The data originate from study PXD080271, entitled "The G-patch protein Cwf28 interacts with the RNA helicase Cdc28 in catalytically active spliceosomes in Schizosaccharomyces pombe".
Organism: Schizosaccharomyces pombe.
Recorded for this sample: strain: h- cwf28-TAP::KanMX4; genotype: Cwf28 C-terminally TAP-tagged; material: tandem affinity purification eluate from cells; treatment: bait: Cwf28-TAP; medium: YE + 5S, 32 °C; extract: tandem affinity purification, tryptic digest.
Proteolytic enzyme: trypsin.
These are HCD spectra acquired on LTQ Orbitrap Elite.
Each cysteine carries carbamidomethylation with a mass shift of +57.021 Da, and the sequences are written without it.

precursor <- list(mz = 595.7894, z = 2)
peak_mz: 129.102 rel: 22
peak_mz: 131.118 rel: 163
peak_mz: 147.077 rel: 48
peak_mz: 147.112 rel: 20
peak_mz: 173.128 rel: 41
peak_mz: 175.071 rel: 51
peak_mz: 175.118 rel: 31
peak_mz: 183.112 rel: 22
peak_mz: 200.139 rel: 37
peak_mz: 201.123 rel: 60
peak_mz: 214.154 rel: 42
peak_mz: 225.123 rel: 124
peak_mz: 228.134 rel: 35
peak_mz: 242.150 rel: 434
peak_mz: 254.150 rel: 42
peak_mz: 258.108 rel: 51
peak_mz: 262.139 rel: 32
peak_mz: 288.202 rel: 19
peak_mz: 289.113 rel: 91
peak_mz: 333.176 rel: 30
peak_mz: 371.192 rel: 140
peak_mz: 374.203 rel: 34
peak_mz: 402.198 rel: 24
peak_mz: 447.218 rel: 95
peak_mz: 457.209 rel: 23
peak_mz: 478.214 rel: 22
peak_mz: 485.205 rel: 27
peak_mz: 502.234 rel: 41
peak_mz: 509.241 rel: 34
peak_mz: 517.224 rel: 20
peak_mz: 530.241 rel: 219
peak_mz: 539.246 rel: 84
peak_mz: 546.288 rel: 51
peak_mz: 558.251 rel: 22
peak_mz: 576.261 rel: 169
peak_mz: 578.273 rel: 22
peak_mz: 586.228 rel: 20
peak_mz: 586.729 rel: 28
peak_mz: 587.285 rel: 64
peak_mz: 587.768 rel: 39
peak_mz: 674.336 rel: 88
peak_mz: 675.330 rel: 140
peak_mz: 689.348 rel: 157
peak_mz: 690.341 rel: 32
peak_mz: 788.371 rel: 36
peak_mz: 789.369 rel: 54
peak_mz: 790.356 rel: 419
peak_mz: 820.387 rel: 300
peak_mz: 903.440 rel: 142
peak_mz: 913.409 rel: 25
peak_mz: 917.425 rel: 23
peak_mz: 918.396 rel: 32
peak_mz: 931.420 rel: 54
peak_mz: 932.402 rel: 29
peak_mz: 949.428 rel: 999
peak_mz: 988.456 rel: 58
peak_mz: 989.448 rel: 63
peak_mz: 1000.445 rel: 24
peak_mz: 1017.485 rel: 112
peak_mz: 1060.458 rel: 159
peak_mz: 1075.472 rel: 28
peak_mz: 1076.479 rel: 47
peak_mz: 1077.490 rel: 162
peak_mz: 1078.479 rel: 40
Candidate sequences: {"IQEMIENADK": "99%"}
Modified residues: none
Explained intensity: 59%
Protein: Ribosome-associated molecular chaperone sks2 (sks2, Q10284)
Protein positions: 518-527
Observed mass: 1189.564 Da
Fragment matches:
129.102: y(1)-18
147.112: y(1)
214.154: a(2)
225.123: b(2)-17
242.150: b(2)
258.108: int QE
262.139: y(2)
333.176: y(3)
371.192: b(3)
447.218: y(4)
485.205: b(4)-17
502.234: b(4)
530.241: y(9)-18(2+)
539.246: y(9)(2+)
558.251: y(5)-18
576.261: y(5)
689.348: y(6)
820.387: y(7)
931.420: y(8)-18
932.402: y(8)-17
949.428: y(8)
1060.458: y(9)-17
1077.490: y(9)
Likely also present: SSNLDEEELR, charge 2, m/z 596.28; its peaks: b(2) 175.071, y(1) 175.118, y(2) 288.202, b(3) 289.113, b(4) 402.198, b(5) 517.224, y(4) 546.288, y(5) 675.330, y(6) 790.356, y(7) 903.440, y(8) 1017.485